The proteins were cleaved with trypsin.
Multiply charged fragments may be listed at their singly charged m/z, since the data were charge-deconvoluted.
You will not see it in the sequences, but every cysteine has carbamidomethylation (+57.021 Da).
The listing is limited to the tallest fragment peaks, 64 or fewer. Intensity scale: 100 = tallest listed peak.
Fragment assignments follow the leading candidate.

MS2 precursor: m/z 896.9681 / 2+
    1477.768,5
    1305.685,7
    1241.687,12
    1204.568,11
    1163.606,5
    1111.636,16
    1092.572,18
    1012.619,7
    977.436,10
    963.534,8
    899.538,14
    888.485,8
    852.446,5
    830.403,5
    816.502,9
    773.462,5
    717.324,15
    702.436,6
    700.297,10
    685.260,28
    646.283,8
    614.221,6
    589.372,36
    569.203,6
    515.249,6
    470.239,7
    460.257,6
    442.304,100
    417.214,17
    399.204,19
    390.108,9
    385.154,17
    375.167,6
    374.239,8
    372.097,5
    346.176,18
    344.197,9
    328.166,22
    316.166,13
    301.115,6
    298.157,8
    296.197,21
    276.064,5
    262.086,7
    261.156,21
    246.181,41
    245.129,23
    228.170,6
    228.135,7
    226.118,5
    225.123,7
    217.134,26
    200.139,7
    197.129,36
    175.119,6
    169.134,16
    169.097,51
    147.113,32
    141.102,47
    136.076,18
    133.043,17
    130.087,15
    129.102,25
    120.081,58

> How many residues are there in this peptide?
Its length is 16 residues.

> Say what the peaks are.
147.113 [y1 +K], 246.181 [y2 +V], 442.304 [y4 +PV], 589.372 [y5 +F], 816.502 [y7 +NI], 963.534 [y8 +M(+15.99)], 1305.685 [y11 +NDI], 1477.768 [y13 +TA], 169.097 [b2 +AP], 316.166 [b3 +F], 417.214 [b4 +T], 717.324 [b7 +AND], 830.403 [b8 +I], 977.436 [b9 +M(+15.99)], 1204.568 [b11 +NI], 129.102 [y1-H2O], 130.087 [y1-NH3], 228.170 [y2-H2O], 899.538 [y8-CH4SO], 1012.619 [y9-CH4SO], 1241.687 [y11-CH4SO], 852.446 [y15-H2O(2+)], 298.157 [b3-H2O], 399.204 [b4-H2O], 470.239 [b5-H2O], 700.297 [b7-NH3], 141.102 [a2], 169.134 [int(PV-CO)], 197.129 [int(PV)], 200.139 [int(NI-CO)], 217.134 [int(PF-CO)], 228.135 [int(NI)], 245.129 [int(PF)], 262.086 [int(M(+15.99)N)], 296.197 [int(PVV)], 301.115 [int(AND)], 328.166 [int(PFT-H2O)], 344.197 [int(FPV)], 346.176 [int(PFT)], 375.167 [int(IM(+15.99)N)], 646.283 [int(PFTAND)], 120.081 [imm(F)]

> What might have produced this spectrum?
{"APFTANDIM(+15.99)NIFPVVK": "very high, 99%"}

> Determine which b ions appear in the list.
b2, b3, b4, b7, b8, b9 and b11.

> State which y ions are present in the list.
y1, y2, y4, y5, y7, y8, y11 and y13.

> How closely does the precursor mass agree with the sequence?
Against the calculated m/z of 896.9687, the error is -0.7 ppm.

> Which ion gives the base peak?
Peak at m/z 442.304, assigned y4: the last 4 residues (PVVK), charge 1+.